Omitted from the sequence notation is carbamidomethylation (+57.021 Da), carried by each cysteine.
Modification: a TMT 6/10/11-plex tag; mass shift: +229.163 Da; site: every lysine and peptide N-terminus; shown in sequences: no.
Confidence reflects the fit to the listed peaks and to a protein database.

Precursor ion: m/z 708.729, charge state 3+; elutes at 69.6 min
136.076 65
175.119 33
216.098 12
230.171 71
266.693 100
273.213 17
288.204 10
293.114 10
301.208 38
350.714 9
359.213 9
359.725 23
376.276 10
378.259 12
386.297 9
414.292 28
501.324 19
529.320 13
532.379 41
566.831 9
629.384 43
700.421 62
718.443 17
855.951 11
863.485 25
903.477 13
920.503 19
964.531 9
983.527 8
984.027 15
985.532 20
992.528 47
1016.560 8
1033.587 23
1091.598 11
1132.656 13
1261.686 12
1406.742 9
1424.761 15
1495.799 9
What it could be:
1. AISQAYEVLSDADKR	high, 99%
Elemental formula: C87[13C]8H156N22[15N]2O30
Calculated monoisotopic mass: 2123.1628 Da
Explained intensity: 87%
Backbone bonds with an ion: 12 of 14
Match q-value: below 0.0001
Precursor neutral mass: 2123.165 Da
Residues whose order the peaks leave open: S10-D11, A12-D13
Matched peaks: [(266.69, "y2^2"), (230.17, "tag ion"), (136.08, "immonium Y"), (700.42, "b5"), (992.53, "b7"), (629.38, "b4"), (532.38, "y2"), (301.21, "b1"), (175.12, "y1"), (414.29, "b2"), (863.49, "b6"), (359.73, "y4^2"), (1033.59, "y7"), (920.50, "y6"), (501.32, "b3"), (273.21, "a1"), (718.44, "y4"), (1424.76, "y10"), (903.48, "y6-17"), (1132.66, "y8"), (216.10, "int. SQ"), (1091.60, "b8"), (855.95, "y13^2"), (293.11, "int. YE"), (1406.74, "b11"), (964.53, "a7"), (1495.80, "y11"), (566.83, "y8^2"), (386.30, "a2"), (1016.56, "y7-17")]

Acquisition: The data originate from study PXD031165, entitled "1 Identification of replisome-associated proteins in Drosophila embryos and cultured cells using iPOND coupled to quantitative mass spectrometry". The analysed material came from Drosophila melanogaster. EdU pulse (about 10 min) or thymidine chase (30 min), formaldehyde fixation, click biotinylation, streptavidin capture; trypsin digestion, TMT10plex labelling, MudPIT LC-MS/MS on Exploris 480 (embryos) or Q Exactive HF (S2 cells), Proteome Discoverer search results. Recorded for this sample: extract: iPOND streptavidin pull-down of EdU-labelled nascent chromatin; multiplexed conditions: EdU pulse and thymidine chase replicates. Protein cleavage by trypsin. The technique used to fragment the peptides was HCD.